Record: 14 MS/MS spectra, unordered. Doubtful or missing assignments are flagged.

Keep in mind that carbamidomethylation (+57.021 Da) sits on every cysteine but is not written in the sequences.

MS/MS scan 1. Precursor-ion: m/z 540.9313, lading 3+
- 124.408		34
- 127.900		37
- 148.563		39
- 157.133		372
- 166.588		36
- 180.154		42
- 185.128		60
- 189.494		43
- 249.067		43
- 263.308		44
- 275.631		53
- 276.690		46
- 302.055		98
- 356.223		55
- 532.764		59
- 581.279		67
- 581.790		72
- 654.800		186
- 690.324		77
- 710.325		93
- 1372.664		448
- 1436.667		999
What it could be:
1. ALGAM[Oxidation]NTYHDEVRK, fairly high
Precursor mass error: -0.3 ppm
Assignments:
mz,ion
157.133,a2
185.128,b2
581.279,y9 2+
654.800,y10 2+
690.324,y11 2+
710.325,y12-NH3 2+
1372.664,y12-CH4SO
1436.667,y12

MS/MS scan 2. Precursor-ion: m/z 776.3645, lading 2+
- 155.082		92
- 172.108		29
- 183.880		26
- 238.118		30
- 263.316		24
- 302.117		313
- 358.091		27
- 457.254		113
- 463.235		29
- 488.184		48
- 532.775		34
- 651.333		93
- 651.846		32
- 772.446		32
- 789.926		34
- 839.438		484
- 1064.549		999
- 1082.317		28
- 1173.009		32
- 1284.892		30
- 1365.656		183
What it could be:
1. GEPGM[Oxidation]PGAPGLDGAPGR, fairly high
Precursor mass error: -0.2 ppm
Assignments:
mz,ion
155.082,int(PG)
302.117,int(PGM[Oxidation])
457.254,y5
488.184,b5
532.775,y12 2+
839.438,y9
1064.549,y12
1365.656,y15

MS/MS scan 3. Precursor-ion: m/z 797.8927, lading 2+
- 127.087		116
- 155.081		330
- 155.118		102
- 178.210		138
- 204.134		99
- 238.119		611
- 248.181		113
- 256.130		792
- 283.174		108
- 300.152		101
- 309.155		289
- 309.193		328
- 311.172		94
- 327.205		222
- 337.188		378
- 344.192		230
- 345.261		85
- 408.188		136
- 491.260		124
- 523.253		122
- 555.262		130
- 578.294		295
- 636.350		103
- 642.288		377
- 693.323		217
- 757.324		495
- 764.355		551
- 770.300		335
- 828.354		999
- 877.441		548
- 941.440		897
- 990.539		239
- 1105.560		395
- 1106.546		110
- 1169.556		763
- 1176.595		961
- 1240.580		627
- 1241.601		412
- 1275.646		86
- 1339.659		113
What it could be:
1. GPTVADLLADSFGM[Oxidation]GK, high
Precursor mass error: -0.0 ppm
Assignments:
mz,ion
127.087,a2
155.081,b2
204.134,y2
238.119,b3-H2O
256.130,b3
337.188,b4-H2O
344.192,y4-CH4SO
408.188,y4
491.260,y5-CH4SO
523.253,b6-H2O
555.262,y5
578.294,y6-CH4SO
642.288,y6
693.323,y7-CH4SO
757.324,y7
764.355,y8-CH4SO
828.354,y8
877.441,y9-CH4SO
941.440,y9
1105.560,y11-CH4SO
1169.556,y11
1176.595,y12-CH4SO
1240.580,y12
1339.659,y13

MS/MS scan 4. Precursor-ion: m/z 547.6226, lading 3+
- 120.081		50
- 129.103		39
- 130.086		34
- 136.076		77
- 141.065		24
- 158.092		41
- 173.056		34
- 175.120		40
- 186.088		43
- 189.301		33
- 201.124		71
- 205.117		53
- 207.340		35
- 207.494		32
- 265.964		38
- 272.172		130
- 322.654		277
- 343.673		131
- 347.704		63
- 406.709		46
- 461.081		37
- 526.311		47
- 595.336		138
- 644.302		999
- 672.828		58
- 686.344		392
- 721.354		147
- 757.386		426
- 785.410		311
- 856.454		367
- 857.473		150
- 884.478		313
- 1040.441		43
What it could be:
1. RVGVNCVVLPEENR, fairly high
Precursor mass error: -0.3 ppm
Assignments:
mz,ion
120.081,b2-NH3 2+
158.092,y1-NH3
175.120,y1
322.654,y5 2+
343.673,b6 2+
526.311,b5
644.302,y5
686.344,b6
757.386,y6
785.410,b7
856.454,y7
884.478,b8

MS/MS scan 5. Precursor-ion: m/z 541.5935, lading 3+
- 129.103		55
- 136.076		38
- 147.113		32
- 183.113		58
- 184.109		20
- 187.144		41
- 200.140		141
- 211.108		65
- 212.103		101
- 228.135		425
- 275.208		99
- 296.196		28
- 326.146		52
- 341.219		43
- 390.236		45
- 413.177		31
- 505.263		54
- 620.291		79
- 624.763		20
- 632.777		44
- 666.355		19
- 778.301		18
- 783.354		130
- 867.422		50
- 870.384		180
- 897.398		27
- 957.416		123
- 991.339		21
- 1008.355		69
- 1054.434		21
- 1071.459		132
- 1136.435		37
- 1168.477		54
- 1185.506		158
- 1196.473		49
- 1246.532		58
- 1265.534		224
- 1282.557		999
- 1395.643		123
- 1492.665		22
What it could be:
1. INIPNNSSYDDDKK, high
Precursor mass error: +0.2 ppm
Assignments:
mz,ion
129.103,y1-H2O
136.076,imm Y
147.113,y1
184.109,int(PN-CO)
200.140,a2
211.108,b2-NH3
212.103,int(PN)
228.135,b2
275.208,y2
326.146,int(PNN)
341.219,b3
390.236,y3
413.177,int(PNNS)
505.263,y4
620.291,y5
632.777,y11-H2O 2+
666.355,b6
783.354,y6
870.384,y7
957.416,y8
1054.434,y9-NH3
1071.459,y9
1168.477,y10-NH3
1185.506,y10
1265.534,y11-NH3
1282.557,y11
1395.643,y12
1492.665,y13-NH3

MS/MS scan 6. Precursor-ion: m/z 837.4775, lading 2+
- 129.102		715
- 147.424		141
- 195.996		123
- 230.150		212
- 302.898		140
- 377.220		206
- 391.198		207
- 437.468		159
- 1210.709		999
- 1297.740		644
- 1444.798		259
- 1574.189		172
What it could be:
1. TKFSPEELVAQLLAK, low
Assignments:
mz,ion
129.102,y1-H2O
230.150,b2
377.220,b3
1210.709,y11
1297.740,y12
1444.798,y13

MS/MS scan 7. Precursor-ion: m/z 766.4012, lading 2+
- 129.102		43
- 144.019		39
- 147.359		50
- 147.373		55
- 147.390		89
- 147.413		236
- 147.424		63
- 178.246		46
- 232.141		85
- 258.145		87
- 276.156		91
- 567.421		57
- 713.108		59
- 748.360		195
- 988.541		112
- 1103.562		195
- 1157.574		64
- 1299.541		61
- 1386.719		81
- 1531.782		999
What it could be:
1. LSDLDGETRGLVEK, fairly high
Precursor mass error: -0.7 ppm
Assignments:
mz,ion
129.102,y1-H2O
258.145,y2-H2O
276.156,y2
988.541,y9
1103.562,y10
1157.574,b11

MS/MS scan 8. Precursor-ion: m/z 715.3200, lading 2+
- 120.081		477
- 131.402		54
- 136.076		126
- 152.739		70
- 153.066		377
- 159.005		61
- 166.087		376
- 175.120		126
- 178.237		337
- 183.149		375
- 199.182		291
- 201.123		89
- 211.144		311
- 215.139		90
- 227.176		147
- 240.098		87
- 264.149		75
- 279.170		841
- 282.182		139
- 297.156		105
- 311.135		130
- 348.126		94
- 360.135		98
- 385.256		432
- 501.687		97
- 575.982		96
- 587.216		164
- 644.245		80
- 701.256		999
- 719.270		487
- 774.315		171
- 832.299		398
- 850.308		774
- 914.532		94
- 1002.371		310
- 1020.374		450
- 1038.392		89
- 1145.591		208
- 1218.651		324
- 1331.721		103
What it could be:
1. EQAEM[Oxidation]GGMSTLLF, fairly high
Precursor mass error: -0.7 ppm
Assignments:
mz,ion
120.081,imm F
166.087,y1
199.182,int(LL-CO)
215.139,int(TL)
227.176,int(LL)
240.098,b2-H2O
279.170,y2
311.135,b3-H2O
348.126,int(AEM[Oxidation])
587.216,b5-H2O
644.245,b6-H2O
701.256,b7-H2O
719.270,b7
832.299,b8-H2O
850.308,b8
1020.374,b10-H2O
1038.392,b10

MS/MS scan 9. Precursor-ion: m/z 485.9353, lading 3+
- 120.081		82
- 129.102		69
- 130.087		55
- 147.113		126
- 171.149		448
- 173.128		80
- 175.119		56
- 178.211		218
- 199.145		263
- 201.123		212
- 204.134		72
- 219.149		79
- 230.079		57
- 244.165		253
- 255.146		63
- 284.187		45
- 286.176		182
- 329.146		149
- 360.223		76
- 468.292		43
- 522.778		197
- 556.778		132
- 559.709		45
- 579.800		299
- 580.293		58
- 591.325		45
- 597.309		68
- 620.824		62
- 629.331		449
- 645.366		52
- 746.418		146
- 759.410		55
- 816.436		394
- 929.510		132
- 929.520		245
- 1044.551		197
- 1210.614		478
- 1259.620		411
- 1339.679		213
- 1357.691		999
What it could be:
1. VVVNDLGGARDGVGK, high
Precursor mass error: -0.0 ppm
Assignments:
mz,ion
129.102,y1-H2O
130.087,y1-NH3
147.113,y1
171.149,a2
199.145,b2
204.134,y2
230.079,int(ND)
286.176,y3-NH3
329.146,int(VND)
360.223,y4
522.778,y11 2+
579.800,y12 2+
620.824,y13-NH3 2+
629.331,y13 2+
759.410,y8
816.436,y9
929.520,y10
1044.551,y11
1339.679,y14-NH3

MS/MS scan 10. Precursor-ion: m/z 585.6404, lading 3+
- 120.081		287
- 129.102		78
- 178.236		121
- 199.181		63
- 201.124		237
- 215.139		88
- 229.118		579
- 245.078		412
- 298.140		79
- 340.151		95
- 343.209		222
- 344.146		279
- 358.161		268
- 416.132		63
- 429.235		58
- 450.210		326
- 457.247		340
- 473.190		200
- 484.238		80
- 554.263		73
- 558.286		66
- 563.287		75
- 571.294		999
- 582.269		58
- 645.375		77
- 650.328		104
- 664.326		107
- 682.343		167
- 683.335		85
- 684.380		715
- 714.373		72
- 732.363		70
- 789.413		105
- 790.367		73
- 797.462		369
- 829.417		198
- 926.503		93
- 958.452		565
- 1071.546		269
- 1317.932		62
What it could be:
1. KEPEPTFEILNNPAR, high
Precursor mass error: -0.3 ppm
Assignments:
mz,ion
120.081,imm F
343.209,y3
457.247,y4
484.238,b4
554.263,y5-NH3
563.287,b5-H2O
571.294,y5
664.326,b6-H2O
682.343,b6
684.380,y6
797.462,y7
829.417,b7
926.503,y8
958.452,b8
1071.546,b9

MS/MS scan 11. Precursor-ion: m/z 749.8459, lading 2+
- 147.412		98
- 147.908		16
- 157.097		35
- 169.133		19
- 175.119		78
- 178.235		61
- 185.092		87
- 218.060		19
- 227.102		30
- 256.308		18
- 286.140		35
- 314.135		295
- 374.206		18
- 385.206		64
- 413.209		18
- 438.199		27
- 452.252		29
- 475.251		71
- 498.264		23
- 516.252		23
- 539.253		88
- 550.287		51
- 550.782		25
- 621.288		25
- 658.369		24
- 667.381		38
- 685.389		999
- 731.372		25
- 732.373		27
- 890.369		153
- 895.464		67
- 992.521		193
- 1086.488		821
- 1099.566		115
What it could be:
1. SPEVPVPEMNEDR, fairly high
Precursor mass error: +0.2 ppm
Assignments:
mz,ion
157.097,a2
175.119,y1
185.092,b2
227.102,int(PE)
286.140,a3
314.135,b3
890.369,y7
1086.488,y9

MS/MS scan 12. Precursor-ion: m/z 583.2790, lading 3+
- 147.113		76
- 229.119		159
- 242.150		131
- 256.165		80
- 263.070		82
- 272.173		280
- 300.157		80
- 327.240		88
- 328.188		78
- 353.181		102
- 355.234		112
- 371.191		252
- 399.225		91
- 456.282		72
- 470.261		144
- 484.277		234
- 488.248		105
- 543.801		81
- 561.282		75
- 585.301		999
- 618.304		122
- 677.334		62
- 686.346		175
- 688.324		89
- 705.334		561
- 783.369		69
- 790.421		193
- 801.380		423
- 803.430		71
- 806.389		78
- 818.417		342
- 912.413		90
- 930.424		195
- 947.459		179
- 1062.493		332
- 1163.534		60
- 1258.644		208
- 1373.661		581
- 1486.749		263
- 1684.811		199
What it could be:
1. RGPSYGSLEDTPSEPR, high
Precursor mass error: -1.2 ppm
Assignments:
mz,ion
272.173,y2
488.248,y4
561.282,b5
585.301,y5
618.304,b6
677.334,a7
686.346,y6
705.334,b7
783.369,y7-H2O
790.421,a8
801.380,y7
818.417,b8
912.413,y8-H2O
930.424,y8
947.459,b9
1062.493,b10
1163.534,b11

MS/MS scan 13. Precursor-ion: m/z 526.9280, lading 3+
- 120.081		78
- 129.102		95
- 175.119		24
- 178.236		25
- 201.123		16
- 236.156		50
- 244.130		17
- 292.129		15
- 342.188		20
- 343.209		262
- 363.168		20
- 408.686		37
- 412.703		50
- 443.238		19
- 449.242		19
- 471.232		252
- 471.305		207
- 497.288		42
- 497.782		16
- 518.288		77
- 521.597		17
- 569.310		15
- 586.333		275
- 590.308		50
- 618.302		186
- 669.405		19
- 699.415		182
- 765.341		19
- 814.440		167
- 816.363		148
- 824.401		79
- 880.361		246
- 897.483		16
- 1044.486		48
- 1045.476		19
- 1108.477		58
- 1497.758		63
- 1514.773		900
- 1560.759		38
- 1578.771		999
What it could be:
1. RANEFM[Oxidation]DLDKPAR, high
Precursor mass error: +0.1 ppm
Assignments:
mz,ion
120.081,imm F
175.119,y1
236.156,y4 2+
244.130,int(DK)
342.188,b3
343.209,y3
443.238,a4
471.232,b4
471.305,y4
569.310,y5-NH3
586.333,y5
590.308,a5
618.302,b5
699.415,y6
765.341,b6
814.440,y7
816.363,b7-CH4SO
880.361,b7
897.483,y8-CH4SO
1108.477,b9
1578.771,prec

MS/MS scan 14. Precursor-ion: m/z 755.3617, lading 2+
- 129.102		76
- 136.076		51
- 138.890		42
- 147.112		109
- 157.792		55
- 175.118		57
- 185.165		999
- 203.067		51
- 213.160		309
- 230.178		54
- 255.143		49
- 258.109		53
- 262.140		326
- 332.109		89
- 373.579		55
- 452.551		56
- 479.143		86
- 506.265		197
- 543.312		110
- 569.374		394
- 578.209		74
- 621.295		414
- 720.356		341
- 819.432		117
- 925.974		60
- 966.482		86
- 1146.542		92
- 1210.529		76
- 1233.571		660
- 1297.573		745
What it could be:
1. LVSDEM[Oxidation]VVDMIDK, high
Precursor mass error: -0.9 ppm
Assignments:
mz,ion
129.102,y1-H2O
147.112,y1
185.165,a2
203.067,int(SD)
213.160,b2
262.140,y2
332.109,int(SDE)
479.143,int(SDEM[Oxidation])
506.265,y4
621.295,y5
720.356,y6
819.432,y7
966.482,y8
1146.542,y10-CH4SO
1210.529,y10
1233.571,y11-CH4SO
1297.573,y11

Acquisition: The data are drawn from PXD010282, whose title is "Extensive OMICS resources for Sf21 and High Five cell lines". Organisms in this study: Spodoptera frugiperda and Trichoplusia ni. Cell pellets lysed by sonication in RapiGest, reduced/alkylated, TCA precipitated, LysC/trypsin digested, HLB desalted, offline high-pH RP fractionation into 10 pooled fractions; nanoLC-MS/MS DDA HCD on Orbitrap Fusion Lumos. Protease: trypsin. Fragment m/z values are singly charged equivalents where a charge could be assigned, and as recorded otherwise.